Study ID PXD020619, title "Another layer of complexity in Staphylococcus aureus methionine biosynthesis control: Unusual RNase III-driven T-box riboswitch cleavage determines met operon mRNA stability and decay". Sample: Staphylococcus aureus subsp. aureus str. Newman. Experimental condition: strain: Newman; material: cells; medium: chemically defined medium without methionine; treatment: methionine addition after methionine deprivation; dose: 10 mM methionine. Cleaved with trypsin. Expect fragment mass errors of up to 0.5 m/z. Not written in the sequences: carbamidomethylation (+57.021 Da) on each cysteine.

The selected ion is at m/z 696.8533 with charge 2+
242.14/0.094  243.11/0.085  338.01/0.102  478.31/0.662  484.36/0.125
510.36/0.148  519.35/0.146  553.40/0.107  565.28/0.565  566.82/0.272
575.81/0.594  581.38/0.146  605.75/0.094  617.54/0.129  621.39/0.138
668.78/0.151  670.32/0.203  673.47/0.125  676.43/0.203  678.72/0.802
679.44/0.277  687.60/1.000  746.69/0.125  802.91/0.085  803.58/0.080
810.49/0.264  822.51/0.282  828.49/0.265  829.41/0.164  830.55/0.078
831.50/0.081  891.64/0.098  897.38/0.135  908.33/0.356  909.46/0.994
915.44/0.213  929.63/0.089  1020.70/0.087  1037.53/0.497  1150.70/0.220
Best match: EIIQSQESPFSK, confident
Modified residues: none
Chemical formula: C61H97N15O22
Theoretical neutral mass: 1391.6933 Da
Precursor error: -0.9 ppm
Cleavages seen: 6 of 11
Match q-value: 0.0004
Protein match: Type VII secretion system accessory factor EsaA (esaA, P0C049)
Location: 324-335
Species: Staphylococcus aureus
Order not fixed by the main ion series: E1-I2, Q6-E7, P9-K12
Fragment assignments: 478.31 y(4) | 565.28 y(5) | 822.51 y(7) | 909.46 y(8) | 1037.53 y(9) | 519.35 y(9)++ | 1150.70 y(10) | 575.81 y(10)++ | 484.36 b(4) | 828.49 b(7) | 915.44 b(8) | 676.43 y(6)-H2O | 566.82 y(10)-H2O++ | 553.40 b(5)-H2O | 810.49 b(7)-H2O | 897.38 b(8)-H2O | 687.60 precursor-H2O++ | 829.41 b(7) isotope